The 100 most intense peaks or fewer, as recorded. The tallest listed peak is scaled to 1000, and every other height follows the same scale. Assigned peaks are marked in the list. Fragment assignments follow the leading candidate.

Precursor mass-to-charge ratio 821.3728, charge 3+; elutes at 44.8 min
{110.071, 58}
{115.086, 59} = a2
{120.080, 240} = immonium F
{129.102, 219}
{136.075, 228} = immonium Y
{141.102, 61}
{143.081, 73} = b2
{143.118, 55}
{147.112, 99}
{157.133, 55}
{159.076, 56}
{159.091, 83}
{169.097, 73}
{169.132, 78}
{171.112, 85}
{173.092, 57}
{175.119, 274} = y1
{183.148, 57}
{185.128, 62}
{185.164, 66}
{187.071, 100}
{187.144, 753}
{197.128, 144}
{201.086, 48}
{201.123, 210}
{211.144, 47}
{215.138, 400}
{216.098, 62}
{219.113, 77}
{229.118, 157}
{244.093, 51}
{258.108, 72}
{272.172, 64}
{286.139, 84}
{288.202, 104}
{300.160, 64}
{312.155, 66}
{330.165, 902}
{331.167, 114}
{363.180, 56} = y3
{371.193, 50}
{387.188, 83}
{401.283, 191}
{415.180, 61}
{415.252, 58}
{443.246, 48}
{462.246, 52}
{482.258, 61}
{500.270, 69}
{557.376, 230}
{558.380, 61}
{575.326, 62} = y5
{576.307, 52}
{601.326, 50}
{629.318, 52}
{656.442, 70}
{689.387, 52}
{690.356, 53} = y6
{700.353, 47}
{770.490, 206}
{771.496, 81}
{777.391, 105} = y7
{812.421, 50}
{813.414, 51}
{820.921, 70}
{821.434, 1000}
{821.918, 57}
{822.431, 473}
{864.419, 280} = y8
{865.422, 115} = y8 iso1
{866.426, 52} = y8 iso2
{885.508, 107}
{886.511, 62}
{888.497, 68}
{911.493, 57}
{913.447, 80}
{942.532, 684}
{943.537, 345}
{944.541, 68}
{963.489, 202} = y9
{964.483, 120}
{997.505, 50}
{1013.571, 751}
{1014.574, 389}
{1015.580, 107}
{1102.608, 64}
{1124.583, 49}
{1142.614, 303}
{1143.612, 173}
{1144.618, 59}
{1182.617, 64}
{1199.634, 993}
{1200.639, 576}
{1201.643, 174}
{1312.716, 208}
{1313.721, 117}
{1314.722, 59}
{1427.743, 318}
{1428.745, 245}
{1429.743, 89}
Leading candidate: AASSESFGYNEDQIVSSDVIGMR
Confidence: 0.90
Lower-ranked matches: none
Modifications: none
Molecular formula: C103H160N28O40S
Precursor mass error: -4.1 ppm
Explained intensity: 11%
Observed mass: 2461.097 Da
Order not fixed by the main ion series: S3-I14, V19-I20, G21-M22

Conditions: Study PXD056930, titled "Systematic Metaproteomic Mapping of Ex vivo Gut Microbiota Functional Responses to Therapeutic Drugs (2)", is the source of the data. Experimental condition: organism: human gut metagenome; material: feces (ex vivo cultured gut microbiota). Cleaved with trypsin. Instrument: Orbitrap Exploris 480 (fragmentation by HCD).